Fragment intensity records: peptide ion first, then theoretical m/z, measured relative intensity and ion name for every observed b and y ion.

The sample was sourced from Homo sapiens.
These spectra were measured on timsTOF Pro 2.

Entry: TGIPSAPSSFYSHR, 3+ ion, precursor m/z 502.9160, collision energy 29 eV
  312.178  66 [y2]
  399.210  59 [y3]
  490.733  80 [y8 2+]
  526.251  54 [y9 2+]
  562.273  59 [y4]
  618.294  66 [y11 2+]
  709.342  45 [y5]
  711.367  15 [b8]
  796.374  86 [y6]
  883.406  100 [y7]
  980.458  68 [y8]
  1051.496  31 [y9]
  1138.528  75 [y10]

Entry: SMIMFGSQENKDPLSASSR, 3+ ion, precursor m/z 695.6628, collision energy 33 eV
  219.080  63 [b2]
  332.164  50 [b3]
  507.252  34 [y5]
  610.273  47 [b5]
  620.336  48 [y6]
  709.847  65 [y13 2+]
  717.389  23 [y7]
  738.358  100 [y14 2+]
  811.892  70 [y15 2+]
  832.416  32 [y8]
  877.412  37 [y16 2+]
  933.954  3 [y17 2+]
  960.511  37 [y9]

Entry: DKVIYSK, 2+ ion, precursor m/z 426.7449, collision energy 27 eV
  234.145  70 [y2]
  343.198  67 [b3]
  397.208  98 [y3]
  510.292  45 [y4]
  609.361  100 [y5]
  619.345  38 [b5]
  706.377  49 [b6]

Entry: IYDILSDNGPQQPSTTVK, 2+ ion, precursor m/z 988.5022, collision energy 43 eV
  392.182  85 [b3]
  448.277  62 [y4]
  505.266  53 [b4]
  618.350  54 [b5]
  632.361  100 [y6]
  705.382  62 [b6]
  760.420  54 [y7]
  820.409  57 [b7]
  985.531  36 [y9]
  991.473  71 [b9]
  1156.596  25 [y11]
  1358.655  88 [y13]